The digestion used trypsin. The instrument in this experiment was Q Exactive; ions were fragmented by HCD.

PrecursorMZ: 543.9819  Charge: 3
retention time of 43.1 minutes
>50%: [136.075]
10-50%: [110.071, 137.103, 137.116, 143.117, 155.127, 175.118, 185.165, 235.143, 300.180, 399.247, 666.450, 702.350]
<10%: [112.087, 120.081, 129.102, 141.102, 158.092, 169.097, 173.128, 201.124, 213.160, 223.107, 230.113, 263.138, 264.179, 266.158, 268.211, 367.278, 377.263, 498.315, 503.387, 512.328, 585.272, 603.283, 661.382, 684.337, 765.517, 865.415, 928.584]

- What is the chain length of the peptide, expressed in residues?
  Its length is 13 residues.

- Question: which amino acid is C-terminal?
  K = lysine.

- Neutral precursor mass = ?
  1628.924 Da [(m/z − 1.00728) × 3].

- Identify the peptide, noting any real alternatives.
  K(+8.01)ESYSVYVYK(+8.01)VLK(+8.01) 0.99

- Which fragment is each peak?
  * 136.075 = imm(Y)
* 137.116 = y1-H2O+
* 155.127 = y1+
* 185.165 = internal VL-CO
* 213.160 = internal VL
* 235.143 = internal VY-CO
* 263.138 = internal VY
* 266.158 = b2+
* 268.211 = y2+
* 300.180 = internal YK(+8.01)
* 367.278 = y3+
* 399.247 = internal VYK(+8.01)
* 498.315 = internal VYK(+8.01)V
* 503.387 = y4+
* 512.328 = internal YK(+8.01)VL
* 585.272 = b5-H2O+
* 603.283 = b5+
* 666.450 = y5+
* 684.337 = b6-H2O+
* 702.350 = b6+
* 765.517 = y6+
* 865.415 = b7+
* 928.584 = y7+

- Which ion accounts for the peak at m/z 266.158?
  You are looking at b2+ at m/z 266.158, which corresponds to the first 2 residues (KE), charge 1+.